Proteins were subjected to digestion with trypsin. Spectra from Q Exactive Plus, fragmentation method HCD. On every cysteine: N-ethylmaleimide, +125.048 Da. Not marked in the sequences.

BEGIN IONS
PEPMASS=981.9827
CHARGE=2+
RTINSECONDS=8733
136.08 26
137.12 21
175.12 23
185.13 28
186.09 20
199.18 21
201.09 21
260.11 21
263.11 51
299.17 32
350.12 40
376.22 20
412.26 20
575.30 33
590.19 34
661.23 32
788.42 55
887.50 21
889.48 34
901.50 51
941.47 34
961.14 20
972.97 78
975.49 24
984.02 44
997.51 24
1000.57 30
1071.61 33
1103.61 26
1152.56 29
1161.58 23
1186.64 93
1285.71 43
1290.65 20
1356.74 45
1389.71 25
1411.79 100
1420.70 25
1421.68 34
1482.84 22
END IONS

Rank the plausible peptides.
QMAEM[+15.9949]AVDAVLNVADIEK (confidence 98%)

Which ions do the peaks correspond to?
260.11 b2; 575.30 y5; 590.19 b5-17; 661.23 b6-17; 788.42 y7; 901.50 y8; 972.97 precursor-18^2; 1000.57 y9; 1071.61 y10; 1186.64 y11; 1285.71 y12; 1356.74 y13

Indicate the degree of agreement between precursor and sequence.
The theoretical value, m/z 981.9792, yields a relative error of +3.6 ppm.